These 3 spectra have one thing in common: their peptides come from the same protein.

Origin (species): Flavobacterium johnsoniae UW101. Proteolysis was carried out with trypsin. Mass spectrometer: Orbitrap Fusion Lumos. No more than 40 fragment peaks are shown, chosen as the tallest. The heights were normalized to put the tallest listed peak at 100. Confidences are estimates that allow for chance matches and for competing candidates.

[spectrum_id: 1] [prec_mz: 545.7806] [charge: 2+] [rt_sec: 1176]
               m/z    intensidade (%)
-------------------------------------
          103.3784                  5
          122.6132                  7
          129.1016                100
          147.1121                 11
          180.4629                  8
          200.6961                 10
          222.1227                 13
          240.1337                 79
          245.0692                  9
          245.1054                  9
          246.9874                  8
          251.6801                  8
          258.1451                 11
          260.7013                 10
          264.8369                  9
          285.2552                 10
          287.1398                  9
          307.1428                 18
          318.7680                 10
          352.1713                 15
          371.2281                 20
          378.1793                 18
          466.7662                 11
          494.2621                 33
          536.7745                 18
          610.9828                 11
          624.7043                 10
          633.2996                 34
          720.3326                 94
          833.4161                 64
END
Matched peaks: 147.1121: y1 +K, 307.1428: y2 +C(+57.02), 378.1793: y3 +A, 633.2996: y6 +SPA, 720.3326: y7 +S, 833.4161: y8 +I, 258.1451: b2 +EK, 371.2281: b3 +I, 129.1016: y1-H2O, 240.1337: b2-H2O, 536.7745: precursor-H2O²⁺
Best match: EKISSPAAC(+57.02)K, 99%

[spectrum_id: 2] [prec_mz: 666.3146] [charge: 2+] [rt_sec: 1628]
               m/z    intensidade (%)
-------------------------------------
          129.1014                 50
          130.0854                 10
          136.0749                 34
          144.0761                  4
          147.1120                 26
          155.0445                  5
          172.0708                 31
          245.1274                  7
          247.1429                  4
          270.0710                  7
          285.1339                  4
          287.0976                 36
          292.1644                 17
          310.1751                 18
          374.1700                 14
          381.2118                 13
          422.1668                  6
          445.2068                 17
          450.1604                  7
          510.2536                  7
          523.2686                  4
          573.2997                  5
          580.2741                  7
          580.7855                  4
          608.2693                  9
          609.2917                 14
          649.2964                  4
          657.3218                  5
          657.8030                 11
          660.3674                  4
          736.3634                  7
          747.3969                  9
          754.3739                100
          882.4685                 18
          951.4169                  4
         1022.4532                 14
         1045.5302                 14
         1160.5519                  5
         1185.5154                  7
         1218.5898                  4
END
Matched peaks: 147.1120: y1 +K, 310.1751: y2 +Y, 381.2118: y3 +A, 510.2536: y4 +E, 657.3218: y5 +F, 754.3739: y6 +P, 882.4685: y7 +K, 1045.5302: y8 +Y, 523.2686: y8²⁺, 1160.5519: y9 +D, 580.7855: y9²⁺, 609.2917: y10²⁺ +G, 172.0708: b2 +NG, 287.0976: b3 +D, 450.1604: b4 +Y, 951.4169: b8, 1022.4532: b9 +A, 1185.5154: b10 +Y, 129.1014: y1-H2O, 130.0854: y1-NH3, 292.1644: y2-H2O, 736.3634: y6-H2O, 155.0445: b2-NH3, 270.0710: b3-NH3, 144.0761: a2, 422.1668: a4, 657.8030: precursor-NH3²⁺, 245.1274: int PF, 374.1700: int PFE, 445.2068: int PFEA, 608.2693: int PFEAY, 136.0749: immonium Y
Best match: NGDYKPFEAYK, 99%

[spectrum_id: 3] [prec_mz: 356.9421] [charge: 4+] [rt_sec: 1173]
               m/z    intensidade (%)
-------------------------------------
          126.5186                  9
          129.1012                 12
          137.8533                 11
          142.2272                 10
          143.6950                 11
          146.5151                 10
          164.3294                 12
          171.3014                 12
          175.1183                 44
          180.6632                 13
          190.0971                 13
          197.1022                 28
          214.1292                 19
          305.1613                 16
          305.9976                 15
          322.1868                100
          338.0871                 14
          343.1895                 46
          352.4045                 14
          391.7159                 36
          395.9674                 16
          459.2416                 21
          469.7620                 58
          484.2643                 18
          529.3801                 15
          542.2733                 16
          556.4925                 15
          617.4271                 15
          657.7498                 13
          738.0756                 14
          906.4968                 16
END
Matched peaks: 175.1183: y1 +R, 322.1868: y2 +F, 459.2416: y3 +H, 214.1292: b2 +GR, 343.1895: b6²⁺, 391.7159: b7²⁺ +P, 305.1613: y2-NH3, 197.1022: b2-NH3
Best match: GRVESRPPSHFR, 99%

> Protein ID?
Anaerobic ribonucleoside-triphosphate reductase (Fjoh_4058, A5FCK4).

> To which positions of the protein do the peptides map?
NGDYKPFEAYK (9-19), GRVESRPPSHFR (193-204), EKISSPAACK (638-647).

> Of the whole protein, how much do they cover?
5% of the protein: 33 of 707 residues.